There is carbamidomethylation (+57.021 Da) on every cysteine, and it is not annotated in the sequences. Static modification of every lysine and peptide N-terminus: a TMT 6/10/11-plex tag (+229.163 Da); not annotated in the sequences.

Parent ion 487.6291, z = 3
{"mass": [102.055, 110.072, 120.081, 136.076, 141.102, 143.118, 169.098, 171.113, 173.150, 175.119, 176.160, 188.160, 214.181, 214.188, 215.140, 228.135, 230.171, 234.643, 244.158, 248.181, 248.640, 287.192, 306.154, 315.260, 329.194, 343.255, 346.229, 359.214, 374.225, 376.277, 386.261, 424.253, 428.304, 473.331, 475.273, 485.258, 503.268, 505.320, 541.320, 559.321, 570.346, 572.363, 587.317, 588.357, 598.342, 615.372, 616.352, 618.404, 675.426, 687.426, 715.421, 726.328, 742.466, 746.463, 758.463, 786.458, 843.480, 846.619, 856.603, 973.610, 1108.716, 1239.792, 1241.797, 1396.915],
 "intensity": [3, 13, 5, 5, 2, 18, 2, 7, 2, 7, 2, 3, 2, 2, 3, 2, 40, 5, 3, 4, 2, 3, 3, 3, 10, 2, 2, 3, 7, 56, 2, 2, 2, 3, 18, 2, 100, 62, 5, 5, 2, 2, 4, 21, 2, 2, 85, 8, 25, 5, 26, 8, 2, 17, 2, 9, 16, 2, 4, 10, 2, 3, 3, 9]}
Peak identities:
102.055 → immonium E
143.118 → int. VA-CO
171.113 → int. VA
228.135 → int. VAG
230.171 → intact tag
244.158 → y2-H2O 2+
287.192 → b1
346.229 → a2
374.225 → b2
376.277 → y1
475.273 → a3
485.258 → b3-H2O
503.268 → b3
505.320 → y2
588.357 → a4
598.342 → b4-H2O
616.352 → b4
618.404 → y3
675.426 → y4
687.426 → a5
715.421 → b5
746.463 → y5
758.463 → a6
786.458 → b6
843.480 → b7
First choice: GSEIVAGLEK
Probability: 0.99
Modified residues: only the fixed ones; Elemental formula: C59[13C]8H115N13[15N]2O20; Precursor mass error: +0.2 ppm; Matched intensity: 78%; Bonds covered: 9 of 9; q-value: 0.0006; From protein: Progranulin (GRN, P28799); Taxon: Homo sapiens; Precursor neutral mass: 1459.865 Da

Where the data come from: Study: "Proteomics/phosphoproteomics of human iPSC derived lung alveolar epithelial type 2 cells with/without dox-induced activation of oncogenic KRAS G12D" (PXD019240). The sample was sourced from Homo sapiens. Experimental condition: strain: iPSC line with NKX2-1 GFP and SFTPC tdTomato reporters; material: iPSC-derived alveolar epithelial type 2 cells; genotype: doxycycline-inducible KRAS G12D in AAVS1; extract: whole proteome; tmt mix: doxycycline vs vehicle. Cleavage enzyme: trypsin. The instrument used was Q Exactive HF-X. Fragment m/z values are singly charged equivalents where a charge could be assigned, and as recorded otherwise.